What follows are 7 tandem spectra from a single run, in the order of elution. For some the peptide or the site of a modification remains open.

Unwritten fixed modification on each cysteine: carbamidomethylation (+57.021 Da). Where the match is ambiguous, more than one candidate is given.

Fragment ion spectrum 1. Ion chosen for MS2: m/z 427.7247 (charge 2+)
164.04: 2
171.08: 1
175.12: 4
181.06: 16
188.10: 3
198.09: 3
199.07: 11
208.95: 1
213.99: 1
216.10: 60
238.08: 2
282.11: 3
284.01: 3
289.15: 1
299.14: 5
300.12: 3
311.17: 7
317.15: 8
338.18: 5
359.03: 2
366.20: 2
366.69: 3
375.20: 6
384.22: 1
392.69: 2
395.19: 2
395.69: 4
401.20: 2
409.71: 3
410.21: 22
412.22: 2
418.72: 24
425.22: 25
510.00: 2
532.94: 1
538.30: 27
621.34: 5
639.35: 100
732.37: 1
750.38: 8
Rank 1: SQTLSYR
Estimated confidence: 99%
Share of listed intensity explained: 79%
Assignments:
639.35 → y5
216.10 → b2
538.30 → y4
425.22 → y3
418.72 → parent-H2O²⁺
199.07 → b2-NH3
750.38 → y6-NH3
317.15 → b3
311.17 → y5-H2O²⁺
375.20 → y6-H2O²⁺
621.34 → y5-H2O
338.18 → y2
299.14 → b3-H2O
175.12 → y1
188.10 → a2
300.12 → b3-NH3
198.09 → b2-H2O
412.22 → b4-H2O
289.15 → a3

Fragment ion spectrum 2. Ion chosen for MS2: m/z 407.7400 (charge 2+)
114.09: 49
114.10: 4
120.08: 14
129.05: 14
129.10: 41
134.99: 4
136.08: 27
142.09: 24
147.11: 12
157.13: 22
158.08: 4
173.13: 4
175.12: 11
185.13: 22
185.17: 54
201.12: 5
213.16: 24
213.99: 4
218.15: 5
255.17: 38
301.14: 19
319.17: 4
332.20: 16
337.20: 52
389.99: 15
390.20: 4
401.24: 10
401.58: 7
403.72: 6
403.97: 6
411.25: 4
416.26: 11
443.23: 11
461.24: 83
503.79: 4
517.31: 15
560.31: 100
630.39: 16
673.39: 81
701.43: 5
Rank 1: (ac)-VLVENAK
Estimated confidence: 99%
Share of listed intensity explained: 70%
Assignments:
560.31 → y5
461.24 → y4
673.39 → y6
185.17 → int LV-CO
337.20 → y6²⁺
114.09 → a1
129.10 → y1-H2O
255.17 → b2
213.16 → int LV
142.09 → b1
332.20 → y3
147.11 → y1
443.23 → y4-H2O
201.12 → y2-NH3
218.15 → y2

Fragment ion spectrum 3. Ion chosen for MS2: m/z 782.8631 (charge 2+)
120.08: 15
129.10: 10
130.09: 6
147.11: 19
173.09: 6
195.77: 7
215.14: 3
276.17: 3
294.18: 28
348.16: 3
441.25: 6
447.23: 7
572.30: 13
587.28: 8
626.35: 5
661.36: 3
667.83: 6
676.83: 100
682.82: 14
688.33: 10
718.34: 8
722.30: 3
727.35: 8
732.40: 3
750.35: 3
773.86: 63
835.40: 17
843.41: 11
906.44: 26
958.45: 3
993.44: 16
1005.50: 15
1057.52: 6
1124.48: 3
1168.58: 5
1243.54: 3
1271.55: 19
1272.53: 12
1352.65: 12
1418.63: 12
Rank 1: EASGYVDRDMFFK
Estimated confidence: 99%
Share of listed intensity explained: 51%
Assignments:
773.86 → parent-H2O²⁺
294.18 → y2
1271.55 → b11
147.11 → y1
993.44 → b9
120.08 → F immonium
682.82 → y11²⁺
572.30 → y4
1418.63 → b12
843.41 → y6
129.10 → y1-H2O
718.34 → y12²⁺
173.09 → a2
130.09 → y1-NH3
1057.52 → y8
441.25 → y3
276.17 → y2-H2O
958.45 → y7
1243.54 → a11
1124.48 → b10
722.30 → b7

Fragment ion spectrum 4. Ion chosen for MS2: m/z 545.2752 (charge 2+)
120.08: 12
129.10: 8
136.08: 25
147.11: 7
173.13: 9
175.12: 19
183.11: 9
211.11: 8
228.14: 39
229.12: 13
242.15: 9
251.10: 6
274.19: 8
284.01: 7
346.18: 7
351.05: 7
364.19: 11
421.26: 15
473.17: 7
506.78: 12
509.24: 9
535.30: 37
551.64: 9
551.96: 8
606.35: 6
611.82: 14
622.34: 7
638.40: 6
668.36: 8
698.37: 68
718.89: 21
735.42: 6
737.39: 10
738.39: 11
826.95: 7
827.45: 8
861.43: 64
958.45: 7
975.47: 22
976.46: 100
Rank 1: IN(deam)YYNFVR
Estimated confidence: 98%
Share of listed intensity explained: 57%
Assignments:
976.46 → y7
698.37 → y5
861.43 → y6
535.30 → y4
136.08 → Y immonium
175.12 → y1
421.26 → y3
229.12 → b2
120.08 → F immonium
364.19 → a3
211.11 → b2-H2O
274.19 → y2

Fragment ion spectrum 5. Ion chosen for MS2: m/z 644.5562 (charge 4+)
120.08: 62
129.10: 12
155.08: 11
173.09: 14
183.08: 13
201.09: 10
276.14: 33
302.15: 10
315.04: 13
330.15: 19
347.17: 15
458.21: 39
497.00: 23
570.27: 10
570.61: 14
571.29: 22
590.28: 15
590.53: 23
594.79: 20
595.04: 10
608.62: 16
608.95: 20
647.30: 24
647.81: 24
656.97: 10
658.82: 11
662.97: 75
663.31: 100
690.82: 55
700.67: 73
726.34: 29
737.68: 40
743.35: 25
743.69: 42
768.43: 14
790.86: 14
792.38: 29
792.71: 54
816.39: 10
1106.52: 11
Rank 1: EAFQIYDKEASGYVDRDM(ox)FFK
Estimated confidence: 99%
Share of listed intensity explained: 81%
Assignments:
663.31 → b17³⁺
662.97 → y16³⁺
700.67 → y17³⁺
120.08 → F immonium
690.82 → y11²⁺
792.71 → y19³⁺+i
743.69 → y18³⁺+i
458.21 → b4-H2O
276.14 → int FQ
726.34 → y12²⁺
792.38 → y19³⁺
743.35 → y18³⁺
647.81 → y10²⁺+i
647.30 → y10²⁺
571.29 → b5-H2O
608.95 → y15³⁺+i
330.15 → b3-H2O
608.62 → y15³⁺
347.17 → int AFQ
570.61 → y14³⁺+i
790.86 → y13²⁺
173.09 → a2
183.08 → b2-H2O
129.10 → y1-H2O
1106.52 → b9-H2O
658.82 → y11-CH4SO²⁺
570.27 → y14³⁺
201.09 → b2

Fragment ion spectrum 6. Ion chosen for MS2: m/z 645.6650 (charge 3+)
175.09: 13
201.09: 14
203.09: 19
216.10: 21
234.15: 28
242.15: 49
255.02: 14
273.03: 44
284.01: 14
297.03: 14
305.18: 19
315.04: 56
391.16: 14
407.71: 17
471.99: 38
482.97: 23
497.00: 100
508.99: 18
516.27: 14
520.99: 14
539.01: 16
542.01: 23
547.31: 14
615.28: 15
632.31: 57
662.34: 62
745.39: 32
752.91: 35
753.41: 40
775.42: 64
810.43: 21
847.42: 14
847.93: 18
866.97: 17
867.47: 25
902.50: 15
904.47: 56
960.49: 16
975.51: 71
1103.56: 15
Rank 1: LQFNQ(deam)LSQAELDELASK
Estimated confidence: 55%
Could also be: LQFN(deam)QLSQAELDELASK [40%]
Assignments (first sequence):
975.51 → y9
775.42 → y7
662.34 → y6
632.31 → b5
904.47 → y8
242.15 → b2
745.39 → b6
234.15 → y2
216.10 → int SQ
305.18 → y3
847.93 → y15²⁺+i
960.49 → b8
1103.56 → y10
615.28 → b5-NH3
201.09 → int AE
847.42 → y15²⁺
391.16 → int FNQ(deam)
547.31 → y5

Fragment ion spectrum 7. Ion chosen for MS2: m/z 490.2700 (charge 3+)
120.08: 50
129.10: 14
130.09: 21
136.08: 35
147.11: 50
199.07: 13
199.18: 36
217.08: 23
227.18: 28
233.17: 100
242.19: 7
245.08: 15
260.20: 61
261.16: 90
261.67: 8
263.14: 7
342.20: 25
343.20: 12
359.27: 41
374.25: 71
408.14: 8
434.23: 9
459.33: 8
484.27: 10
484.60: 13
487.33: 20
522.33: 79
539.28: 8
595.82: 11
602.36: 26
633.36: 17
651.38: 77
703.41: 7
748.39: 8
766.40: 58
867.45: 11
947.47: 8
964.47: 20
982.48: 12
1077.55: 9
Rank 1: FIILDTDEYVLK
Estimated confidence: 99%
Share of listed intensity explained: 99%
Assignments:
233.17 → a2
261.16 → b2
522.33 → y4
651.38 → y5
374.25 → b3
260.20 → y2
766.40 → y6
120.08 → F immonium
147.11 → y1
359.27 → y3
199.18 → int II-CO
136.08 → Y immonium
227.18 → int II
602.36 → b5
342.20 → int ILD
217.08 → int DT
130.09 → y1-NH3
964.47 → y8-H2O
487.33 → b4
633.36 → y5-H2O
245.08 → int DE
129.10 → y1-H2O
484.60 → parent-H2O³⁺+i
199.07 → int DT-H2O
982.48 → y8
595.82 → y10-H2O²⁺
867.45 → y7
484.27 → parent-H2O³⁺
1077.55 → y9-H2O
434.23 → y7²⁺
459.33 → a4
408.14 → int DEY
748.39 → y6-H2O
539.28 → y9-H2O²⁺
947.47 → b8
261.67 → y4²⁺
242.19 → y2-H2O
263.14 → int YV
703.41 → b6

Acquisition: Sample species: Homo sapiens. enzyme=trypsin. Fragmented using HCD.